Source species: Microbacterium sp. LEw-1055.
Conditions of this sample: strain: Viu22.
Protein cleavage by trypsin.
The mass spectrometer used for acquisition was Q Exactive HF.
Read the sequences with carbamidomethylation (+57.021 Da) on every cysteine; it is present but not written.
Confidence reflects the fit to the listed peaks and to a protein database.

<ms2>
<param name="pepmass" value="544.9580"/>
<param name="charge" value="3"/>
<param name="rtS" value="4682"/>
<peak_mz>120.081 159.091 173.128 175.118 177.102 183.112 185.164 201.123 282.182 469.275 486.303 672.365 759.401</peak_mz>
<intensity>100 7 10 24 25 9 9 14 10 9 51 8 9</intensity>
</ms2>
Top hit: VTVIAAGFDSGEPTLR [90%]
Molecular formula: C72H117N19O24
Theoretical neutral mass: 1631.8519 Da
Mass error: +0.2 ppm
Cleavages seen: 5 of 15
Precursor neutral mass: 1631.852 Da
Stretches of unproven order: V1-T2, V3-D9, G11-E12, P13-L15
Fragment matches: y1 +R = 175.118 | y4 +PTL = 486.303 | y6 +GE = 672.365 | y7 +S = 759.401 | b2 +VT = 201.123 | y4-NH3 = 469.275 | b2-H2O = 183.112 | b3-H2O = 282.182 | a2 = 173.128 | F immonium = 120.081